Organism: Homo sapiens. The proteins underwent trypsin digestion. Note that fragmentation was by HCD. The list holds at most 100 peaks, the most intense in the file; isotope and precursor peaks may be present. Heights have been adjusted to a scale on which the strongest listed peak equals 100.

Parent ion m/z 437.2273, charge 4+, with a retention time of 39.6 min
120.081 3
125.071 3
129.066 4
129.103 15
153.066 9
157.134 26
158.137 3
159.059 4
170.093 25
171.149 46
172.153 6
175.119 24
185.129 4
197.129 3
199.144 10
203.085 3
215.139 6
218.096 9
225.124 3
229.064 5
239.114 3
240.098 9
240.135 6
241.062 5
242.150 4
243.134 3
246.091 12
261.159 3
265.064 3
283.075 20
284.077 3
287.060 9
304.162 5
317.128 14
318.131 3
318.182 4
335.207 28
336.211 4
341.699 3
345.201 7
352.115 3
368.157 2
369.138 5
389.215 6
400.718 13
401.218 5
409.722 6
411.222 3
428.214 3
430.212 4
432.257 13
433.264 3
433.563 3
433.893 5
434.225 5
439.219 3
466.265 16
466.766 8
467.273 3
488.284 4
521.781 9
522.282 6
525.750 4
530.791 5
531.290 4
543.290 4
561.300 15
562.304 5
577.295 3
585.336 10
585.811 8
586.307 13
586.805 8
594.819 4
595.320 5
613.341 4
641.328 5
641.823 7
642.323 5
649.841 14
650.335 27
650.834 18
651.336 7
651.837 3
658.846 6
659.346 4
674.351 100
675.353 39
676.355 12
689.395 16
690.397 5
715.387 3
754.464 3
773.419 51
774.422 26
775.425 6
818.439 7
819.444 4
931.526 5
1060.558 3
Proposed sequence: NMAIQQELEKEKQ(+0.98)R
Confidence: 99%
Mods: deamidation on Q13; Molecular formula: C72H124N22O26S; Calculated monoisotopic mass: 1744.8778 Da; Backbone bonds with an ion: 12 of 13; From protein: STAM-binding protein (STAMBP, O95630); Species: Homo sapiens
Identified fragments: 175.119 y1, 304.162 y2, 432.257 y3, 561.300 y4, 689.395 y5, 345.201 y5^2, 818.439 y6, 409.722 y6^2, 931.526 y7, 466.265 y7^2, 1060.558 y8, 530.791 y8^2, 594.819 y9^2, 658.846 y10^2, 715.387 y11^2, 246.091 b2, 317.128 b3, 430.212 b4, 543.290 y4-H2O, 400.718 y6-H2O^2, 521.781 y8-H2O^2, 585.811 y9-H2O^2, 586.307 y9-NH3^2, 649.841 y10-H2O^2, 650.335 y10-NH3^2, 229.064 b2-NH3, 218.096 a2, 318.131 b3 M+1, 401.218 y6-H2O^2 M+1, 433.264 y3 M+1, 466.766 y7^2 M+1, 522.282 y8-H2O^2 M+1, 531.290 y8^2 M+1, 562.304 y4 M+1, 586.805 y9-NH3^2 M+1, 595.320 y9^2 M+1, 650.834 y10-NH3^2 M+1, 651.336 y10-NH3^2 M+2, 651.837 y10-NH3^2 M+3, 659.346 y10^2 M+1, 690.397 y5 M+1, 819.444 y6 M+1